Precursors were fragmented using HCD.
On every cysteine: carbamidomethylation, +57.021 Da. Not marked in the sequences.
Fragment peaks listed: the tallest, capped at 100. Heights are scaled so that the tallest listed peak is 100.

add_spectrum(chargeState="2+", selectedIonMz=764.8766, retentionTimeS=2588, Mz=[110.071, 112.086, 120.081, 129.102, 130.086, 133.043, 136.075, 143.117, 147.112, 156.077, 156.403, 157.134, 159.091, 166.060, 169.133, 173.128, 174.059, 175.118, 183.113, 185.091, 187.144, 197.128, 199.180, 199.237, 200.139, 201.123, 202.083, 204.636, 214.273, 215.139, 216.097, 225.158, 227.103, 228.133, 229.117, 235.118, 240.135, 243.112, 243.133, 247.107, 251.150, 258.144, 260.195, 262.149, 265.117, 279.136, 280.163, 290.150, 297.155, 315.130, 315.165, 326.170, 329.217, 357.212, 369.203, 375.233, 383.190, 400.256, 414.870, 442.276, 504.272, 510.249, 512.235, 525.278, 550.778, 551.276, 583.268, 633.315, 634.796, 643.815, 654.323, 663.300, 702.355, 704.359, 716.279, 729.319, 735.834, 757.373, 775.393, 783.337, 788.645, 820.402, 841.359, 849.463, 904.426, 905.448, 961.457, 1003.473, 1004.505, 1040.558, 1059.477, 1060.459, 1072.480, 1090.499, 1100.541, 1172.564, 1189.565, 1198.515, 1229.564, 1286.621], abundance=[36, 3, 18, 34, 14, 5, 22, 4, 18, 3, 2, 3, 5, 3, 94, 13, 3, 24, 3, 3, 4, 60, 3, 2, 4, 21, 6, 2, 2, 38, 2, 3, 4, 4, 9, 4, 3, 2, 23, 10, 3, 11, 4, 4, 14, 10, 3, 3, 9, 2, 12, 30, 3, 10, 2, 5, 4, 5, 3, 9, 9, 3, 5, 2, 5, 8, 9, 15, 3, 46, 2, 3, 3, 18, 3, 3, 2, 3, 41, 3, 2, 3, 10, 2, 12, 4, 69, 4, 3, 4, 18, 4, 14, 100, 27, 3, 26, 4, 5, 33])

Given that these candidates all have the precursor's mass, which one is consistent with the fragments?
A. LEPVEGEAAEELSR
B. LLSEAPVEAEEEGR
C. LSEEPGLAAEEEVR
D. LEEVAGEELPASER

A fits best. Match counts for b and y ions: 14 for A, 1 for B, 2 for C and 4 for D.

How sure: 0.99
What each peak is: 112.086 [imm. R-NH3] | 169.133 [int PV-CO] | 173.128 [int LS-CO] | 175.118 [y1] | 183.113 [int LS-H2O] | 197.128 [int PV] | 201.123 [int LS] | 215.139 [a2] | 227.103 [int EP] | 229.117 [int VE] | 243.133 [b2] | 262.149 [y2] | 326.170 [int EPV] | 375.233 [y3] | 383.190 [int PVEG] | 504.272 [y4] | 512.235 [int PVEGE] | 583.268 [int PVEGEA] | 633.315 [y5] | 643.815 [y12²⁺] | 704.359 [y6] | 757.373 [y7-H2O] | 775.393 [y7] | 904.426 [y8] | 961.457 [y9] | 1072.480 [y10-H2O] | 1090.499 [y10] | 1189.565 [y11] | 1286.621 [y12]